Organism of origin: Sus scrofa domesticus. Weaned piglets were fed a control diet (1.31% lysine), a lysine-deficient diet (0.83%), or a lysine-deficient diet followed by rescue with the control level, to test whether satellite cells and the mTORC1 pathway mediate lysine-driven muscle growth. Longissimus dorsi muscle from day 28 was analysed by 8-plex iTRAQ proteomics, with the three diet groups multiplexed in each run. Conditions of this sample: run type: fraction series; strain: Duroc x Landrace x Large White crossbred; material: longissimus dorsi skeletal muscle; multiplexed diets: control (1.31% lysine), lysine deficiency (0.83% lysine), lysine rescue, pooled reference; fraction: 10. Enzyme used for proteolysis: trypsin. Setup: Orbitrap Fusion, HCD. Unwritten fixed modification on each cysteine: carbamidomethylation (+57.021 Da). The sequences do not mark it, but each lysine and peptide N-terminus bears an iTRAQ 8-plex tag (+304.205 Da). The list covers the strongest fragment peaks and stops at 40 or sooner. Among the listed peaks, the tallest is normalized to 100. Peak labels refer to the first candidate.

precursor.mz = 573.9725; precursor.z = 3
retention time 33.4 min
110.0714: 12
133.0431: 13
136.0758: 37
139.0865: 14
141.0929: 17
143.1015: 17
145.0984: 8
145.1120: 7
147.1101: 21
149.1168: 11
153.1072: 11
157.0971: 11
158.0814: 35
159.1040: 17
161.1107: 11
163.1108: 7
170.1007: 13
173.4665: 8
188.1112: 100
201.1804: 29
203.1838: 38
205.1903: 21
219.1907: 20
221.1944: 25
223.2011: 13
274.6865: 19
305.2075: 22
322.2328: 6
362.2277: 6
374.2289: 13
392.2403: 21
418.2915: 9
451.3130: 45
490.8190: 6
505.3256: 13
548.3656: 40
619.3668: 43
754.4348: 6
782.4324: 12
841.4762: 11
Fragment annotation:
451.3130  y1 +K
548.3656  y2 +P
274.6865  y2++
392.2403  b1 +S
505.3256  b2 +I
619.3668  b3 +N
782.4324  b4 +Y
754.4348  a4
133.0431  imm(C(cam))
136.0758  imm(Y)
305.2075  tag ion
Top hit: SINYCETPK
Confidence: confident, 99%
Runners-up: -
Modifications: only the fixed ones
Precursor mass error: -9.6 ppm
Backbone bonds with an ion: 6 of 8
Order not fixed by the main ion series: C5-T7